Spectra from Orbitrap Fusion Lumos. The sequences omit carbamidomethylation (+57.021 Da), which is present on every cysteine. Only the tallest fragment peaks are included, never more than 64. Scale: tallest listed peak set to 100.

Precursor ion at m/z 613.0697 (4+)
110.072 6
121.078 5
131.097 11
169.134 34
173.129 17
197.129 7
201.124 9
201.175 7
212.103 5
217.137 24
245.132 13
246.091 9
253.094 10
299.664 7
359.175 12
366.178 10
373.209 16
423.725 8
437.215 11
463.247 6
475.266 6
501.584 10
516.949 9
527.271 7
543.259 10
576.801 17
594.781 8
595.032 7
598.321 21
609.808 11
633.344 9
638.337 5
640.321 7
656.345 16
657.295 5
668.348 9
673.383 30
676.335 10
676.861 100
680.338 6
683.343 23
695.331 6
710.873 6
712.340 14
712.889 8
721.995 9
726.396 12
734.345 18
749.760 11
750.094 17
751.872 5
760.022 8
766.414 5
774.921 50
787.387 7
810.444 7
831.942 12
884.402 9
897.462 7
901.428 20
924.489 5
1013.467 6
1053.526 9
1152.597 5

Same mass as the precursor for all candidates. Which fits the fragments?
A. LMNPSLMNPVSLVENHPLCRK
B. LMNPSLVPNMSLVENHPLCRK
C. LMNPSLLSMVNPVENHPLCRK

Option: A; peptide: LMNPSLMNPVSLVENHPLCRK.

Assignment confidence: very strong
Matched peaks:
y3 463.247
y5 673.383
y6 810.444
y7 924.489
y8 1053.526
y8²⁺ 527.271
y9 1152.597
y9²⁺ 576.801
y10²⁺ 633.344
y11²⁺ 676.861
y12²⁺ 726.396
y13²⁺ 774.921
y13³⁺ 516.949
y14²⁺ 831.942
y15²⁺ 897.462
b2 245.132
b3 359.175
b5 543.259
b6 656.345
b7 787.387
b8 901.428
y11-NH3²⁺ 668.348
y13-NH3²⁺ 766.414
b6-H2O 638.337
b8-NH3 884.402
a2 217.137
PV-CO internal 169.134
SL-CO internal 173.129
PV internal 197.129
SL internal 201.124
NP internal 212.103
MN internal 246.091
PSLMNP internal 640.321
H immonium 110.072